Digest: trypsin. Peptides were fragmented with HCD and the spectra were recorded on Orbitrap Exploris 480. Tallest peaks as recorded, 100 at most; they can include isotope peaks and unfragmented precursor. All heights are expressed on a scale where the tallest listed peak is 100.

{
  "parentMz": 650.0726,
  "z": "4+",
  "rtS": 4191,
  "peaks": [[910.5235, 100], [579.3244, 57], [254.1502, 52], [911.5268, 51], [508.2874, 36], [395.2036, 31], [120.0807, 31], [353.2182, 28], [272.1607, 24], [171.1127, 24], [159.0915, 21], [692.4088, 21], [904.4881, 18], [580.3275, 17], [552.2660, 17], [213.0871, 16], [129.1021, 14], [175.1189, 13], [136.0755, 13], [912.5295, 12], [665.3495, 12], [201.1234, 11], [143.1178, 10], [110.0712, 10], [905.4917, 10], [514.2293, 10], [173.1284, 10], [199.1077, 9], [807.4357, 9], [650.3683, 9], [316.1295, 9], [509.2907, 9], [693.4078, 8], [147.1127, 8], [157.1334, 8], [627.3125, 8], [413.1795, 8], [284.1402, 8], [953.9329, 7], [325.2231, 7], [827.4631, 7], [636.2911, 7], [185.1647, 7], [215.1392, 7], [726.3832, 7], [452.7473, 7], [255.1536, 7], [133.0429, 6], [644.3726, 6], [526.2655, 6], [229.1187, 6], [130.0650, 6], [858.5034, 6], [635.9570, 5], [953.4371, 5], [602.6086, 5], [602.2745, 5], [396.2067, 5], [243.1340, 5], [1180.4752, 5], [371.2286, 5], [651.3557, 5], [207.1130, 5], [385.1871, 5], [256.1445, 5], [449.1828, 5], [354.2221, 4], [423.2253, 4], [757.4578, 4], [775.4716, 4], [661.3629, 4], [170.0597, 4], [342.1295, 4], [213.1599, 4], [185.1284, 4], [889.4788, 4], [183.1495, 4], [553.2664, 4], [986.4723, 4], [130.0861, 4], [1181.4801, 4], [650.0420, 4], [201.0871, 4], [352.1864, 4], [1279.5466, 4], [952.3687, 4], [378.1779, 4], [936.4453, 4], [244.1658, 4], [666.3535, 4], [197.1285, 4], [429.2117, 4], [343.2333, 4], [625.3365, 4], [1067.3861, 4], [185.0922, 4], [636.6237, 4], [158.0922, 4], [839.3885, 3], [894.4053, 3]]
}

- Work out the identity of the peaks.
  175.1189 y1+ +R, 395.2036 y3+ +GY, 508.2874 y4+ +L, 579.3244 y5+ +A, 692.4088 y6+ +I, 807.4357 y7+ +D, 904.4881 y8+ +P, 452.7473 y8++, 936.4453 y16++, 199.1077 b2+ +TP, 385.1871 b3+ +W, 514.2293 b4+ +E, 627.3125 b5+ +L, 726.3832 b6+ +V, 953.4371 b16++, 635.9570 b16+++, 158.0922 y1-NH3+, 378.1779 y3-NH3+, 171.1127 a2+, 413.1795 int. PWE, 429.2117 int. WEL, 526.2655 int. PWEL, 625.3365 int. PWELV, 110.0712 Imm-H, 120.0807 Imm-F, 133.0429 Imm-C(cam), 136.0755 Imm-Y, 159.0915 Imm-W, 396.2067 y3+ isotope, 509.2907 y4+ isotope, 580.3275 y5+ isotope, 636.2911 b16+++ isotope, 636.6237 b16+++ 2nd isotope, 693.4078 y6+ isotope, 905.4917 y8+ isotope, 953.9329 b16++ isotope

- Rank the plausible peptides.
  TPWELVIDFHGHTC(cam)PDIALGYR - high, 99%